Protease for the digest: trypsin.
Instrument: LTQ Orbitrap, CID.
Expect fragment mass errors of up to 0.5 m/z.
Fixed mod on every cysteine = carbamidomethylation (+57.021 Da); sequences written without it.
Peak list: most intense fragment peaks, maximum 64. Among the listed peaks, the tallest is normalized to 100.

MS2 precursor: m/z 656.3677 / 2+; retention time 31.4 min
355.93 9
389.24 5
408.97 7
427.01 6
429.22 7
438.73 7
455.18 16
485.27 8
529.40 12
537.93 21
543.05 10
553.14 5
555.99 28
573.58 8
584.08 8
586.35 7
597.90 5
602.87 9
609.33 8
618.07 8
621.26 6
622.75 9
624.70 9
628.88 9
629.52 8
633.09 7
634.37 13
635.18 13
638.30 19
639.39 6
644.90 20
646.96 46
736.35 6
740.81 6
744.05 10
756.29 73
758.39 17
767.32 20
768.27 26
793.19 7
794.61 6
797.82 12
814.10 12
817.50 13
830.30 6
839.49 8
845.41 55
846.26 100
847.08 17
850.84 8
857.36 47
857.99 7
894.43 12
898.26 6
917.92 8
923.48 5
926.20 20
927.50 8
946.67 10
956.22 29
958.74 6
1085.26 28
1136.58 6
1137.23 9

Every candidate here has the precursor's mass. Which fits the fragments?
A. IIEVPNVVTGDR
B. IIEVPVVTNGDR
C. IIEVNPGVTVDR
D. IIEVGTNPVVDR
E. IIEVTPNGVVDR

E fits best.

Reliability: 0.99
What each peak is:
y3 389.24
y7 756.29
y8 857.36
y8^2+ 429.22
b4 455.18
b7 767.32
b9 923.48
y8-18 839.49
p-18^2+ 646.96